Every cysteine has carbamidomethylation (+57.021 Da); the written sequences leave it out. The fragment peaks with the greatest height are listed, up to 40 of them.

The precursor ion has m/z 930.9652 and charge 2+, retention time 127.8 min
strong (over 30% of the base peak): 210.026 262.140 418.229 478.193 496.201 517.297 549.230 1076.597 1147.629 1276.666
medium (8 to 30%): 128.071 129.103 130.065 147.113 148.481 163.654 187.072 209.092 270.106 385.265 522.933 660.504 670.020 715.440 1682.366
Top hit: EPEGTAEAFDVVVVGVDK
Estimated confidence: 90%
Mods: none | Precursor error: +0.3 ppm | Bonds covered: 8 of 17 | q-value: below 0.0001 | Protein match: Uncharacterized protein (LtaPh_1612200, A0A640KCQ4) | Taxon: Leishmania tarentolae | Neutral mass: 1859.916 Da | Order not fixed by the main ion series: E1-A6, F9-V11, G15-V16
Matched peaks:
ion	m/z
y11	1147.629
y4	418.229
y5	517.297
y10	1076.597
b5-H2O	496.201
y12	1276.666
y2	262.140
b2-H2O	209.092
y1	147.113
y7	715.440
y1-H2O	129.103
int. EG	187.072

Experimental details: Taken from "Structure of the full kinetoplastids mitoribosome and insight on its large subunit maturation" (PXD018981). Species listed for the study: Leishmania tarentolae and Trypanosoma cruzi cruzi. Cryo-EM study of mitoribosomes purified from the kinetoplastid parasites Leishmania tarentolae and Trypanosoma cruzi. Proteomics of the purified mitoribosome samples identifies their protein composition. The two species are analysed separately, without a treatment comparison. Digestion: trypsin. The mass spectrometer used for acquisition was Q Exactive.